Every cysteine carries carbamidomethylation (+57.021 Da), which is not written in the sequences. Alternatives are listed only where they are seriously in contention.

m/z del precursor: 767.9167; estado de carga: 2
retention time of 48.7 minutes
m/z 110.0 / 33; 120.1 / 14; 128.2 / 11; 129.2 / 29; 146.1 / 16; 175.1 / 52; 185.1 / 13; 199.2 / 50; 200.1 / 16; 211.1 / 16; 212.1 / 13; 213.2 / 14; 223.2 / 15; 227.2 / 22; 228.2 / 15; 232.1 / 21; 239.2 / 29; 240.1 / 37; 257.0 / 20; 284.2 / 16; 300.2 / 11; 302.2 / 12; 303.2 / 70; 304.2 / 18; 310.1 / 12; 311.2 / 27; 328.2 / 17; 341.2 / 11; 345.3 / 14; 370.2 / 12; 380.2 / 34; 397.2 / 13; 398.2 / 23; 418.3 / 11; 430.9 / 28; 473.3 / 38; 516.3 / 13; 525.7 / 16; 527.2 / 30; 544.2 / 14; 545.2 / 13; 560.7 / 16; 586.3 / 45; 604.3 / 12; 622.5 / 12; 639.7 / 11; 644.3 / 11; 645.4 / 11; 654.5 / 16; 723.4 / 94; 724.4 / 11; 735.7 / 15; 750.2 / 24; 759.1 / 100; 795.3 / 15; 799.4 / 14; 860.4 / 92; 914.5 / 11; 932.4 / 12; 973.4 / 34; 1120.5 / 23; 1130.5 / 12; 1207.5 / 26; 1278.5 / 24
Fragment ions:
precursor-18(2+): 759.1
y6: 723.4
y7: 860.4
y1: 175.1
y5: 586.3
y4: 473.3
b2-17: 240.1
y8: 973.4
imm H: 110.0
y7(2+): 430.9
b3-17: 311.2
y10: 1207.5
y11: 1278.5
y9: 1120.5
b4-17: 398.2
y2: 232.1
b2: 257.0
b3 or y3-17: 328.2
y9(2+): 560.7
b7-17: 795.3
y3: 345.3
b5-18: 544.2
imm F: 120.1
b4-18: 397.2
b3-18: 310.1
b8-17: 932.4
y10(2+): 604.3
y6 iso1: 724.4
a3: 300.2
Best match: QQASFIHHIQIGR
Match confidence: secure, 99%
Competing matches: none found
Modifications: none; Elemental formula: C68H107N23O18; Matched intensity: 57%; Backbone bonds with an ion: 11 of 12; Neutral mass: 1533.819 Da

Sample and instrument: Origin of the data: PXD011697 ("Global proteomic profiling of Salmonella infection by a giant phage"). The sample under study is from Salmonella phage SPN3US. Experimental condition: material: cells; medium: M9CA medium with glucose. Digestion enzyme: trypsin. Instrument of acquisition: Orbitrap Fusion Lumos. Fragment tolerance: 0.5 m/z.